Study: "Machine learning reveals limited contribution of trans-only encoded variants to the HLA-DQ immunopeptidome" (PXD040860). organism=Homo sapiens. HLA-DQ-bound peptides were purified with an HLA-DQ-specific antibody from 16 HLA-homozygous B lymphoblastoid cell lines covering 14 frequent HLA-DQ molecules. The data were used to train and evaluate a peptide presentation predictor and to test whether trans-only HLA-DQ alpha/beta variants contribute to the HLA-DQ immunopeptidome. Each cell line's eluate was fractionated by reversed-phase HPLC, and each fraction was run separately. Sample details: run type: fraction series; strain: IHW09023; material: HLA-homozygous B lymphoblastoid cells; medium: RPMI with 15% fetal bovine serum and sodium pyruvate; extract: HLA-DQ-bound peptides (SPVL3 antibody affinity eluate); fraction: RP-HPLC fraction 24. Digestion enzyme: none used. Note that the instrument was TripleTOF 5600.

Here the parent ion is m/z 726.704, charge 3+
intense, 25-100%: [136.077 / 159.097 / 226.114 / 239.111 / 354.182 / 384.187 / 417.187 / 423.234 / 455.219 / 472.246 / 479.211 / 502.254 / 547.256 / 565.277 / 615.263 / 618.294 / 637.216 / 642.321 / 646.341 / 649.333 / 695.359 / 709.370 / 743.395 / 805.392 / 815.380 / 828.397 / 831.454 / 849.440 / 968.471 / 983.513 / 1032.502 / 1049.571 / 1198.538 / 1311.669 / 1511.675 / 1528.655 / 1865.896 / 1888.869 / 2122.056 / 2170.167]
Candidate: SPKDDVWDSVSIISFPEKE (prob. 90%)
Modified residues: none
Monoisotopic mass: 2177.0528 Da
Intensity explained: 35%
Neutral mass: 2177.090 Da
Peaks accounted for:
y4: 502.254
b10^2+: 565.277
b6: 642.321
y5: 649.333
b7: 828.397
y7-18: 831.454
y7: 849.440
y9-17: 1032.502
y9: 1049.571
b11-18: 1198.538
b12-18: 1311.669
y16: 1865.896